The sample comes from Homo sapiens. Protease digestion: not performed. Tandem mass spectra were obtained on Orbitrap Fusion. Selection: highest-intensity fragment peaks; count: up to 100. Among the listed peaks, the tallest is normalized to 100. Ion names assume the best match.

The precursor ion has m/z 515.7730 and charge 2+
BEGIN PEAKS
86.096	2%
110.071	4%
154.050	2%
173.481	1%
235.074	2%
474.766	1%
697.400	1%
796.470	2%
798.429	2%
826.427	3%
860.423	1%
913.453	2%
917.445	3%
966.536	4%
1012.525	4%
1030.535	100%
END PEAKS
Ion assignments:
  86.096 imm. L/I
  110.071 imm. H
  235.074 b2
  697.400 y6
  796.470 y7
  798.429 a7
  826.427 b7
  913.453 b8
  1030.535 prec
Putative peptide: SM[Oxidation]VKNLHSV
Est. probability: 90%
Mods: oxidation on M2 | Chemical formula: C43H75N13O14S | Theoretical neutral mass: 1029.5277 Da | Error: +3.6 ppm | Share of listed intensity explained: 87% | Cleavages seen: 4 of 8 | Protein match: Ran-binding protein 6 (RANBP6, O60518) | Precursor neutral mass: 1029.531 Da | Order not shown by the fragments: S1-M2, K4-H7